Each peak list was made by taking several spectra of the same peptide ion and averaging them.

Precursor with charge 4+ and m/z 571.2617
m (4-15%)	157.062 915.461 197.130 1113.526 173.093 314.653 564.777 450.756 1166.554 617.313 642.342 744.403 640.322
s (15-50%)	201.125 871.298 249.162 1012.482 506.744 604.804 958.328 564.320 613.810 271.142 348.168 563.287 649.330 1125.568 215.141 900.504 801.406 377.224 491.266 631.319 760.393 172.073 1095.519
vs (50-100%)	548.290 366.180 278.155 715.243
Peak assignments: 278.16 -> y2, 377.22 -> y3, 491.27 -> y4, 548.29 -> y5, 366.18 -> b3, 1012.48 -> b8, 506.74 -> b8 2+, 1125.57 -> b9, 563.29 -> b9 2+, 613.81 -> b10 2+, 649.33 -> b11 2+, 348.17 -> b3-H2O, 604.80 -> b10-H2O 2+, 640.32 -> b11-H2O 2+, 201.13 -> a2, 172.07 -> GN internal, 173.09 -> TA internal, 197.13 -> IT-H2O internal, 215.14 -> IT internal, 271.14 -> GNV internal, 760.39 -> PKYEEI internal
What it could be:
1. DIHPKYEEITASC(+57.02)SCGNVMK 0.90
PTMs: carbamidomethylation on C13
Theoretical neutral mass: 2281.0177 Da
Bond coverage: 9 of 19
Organism: Escherichia coli

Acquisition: The sample was sourced from Escherichia coli. Precursor fragmentation: HCD.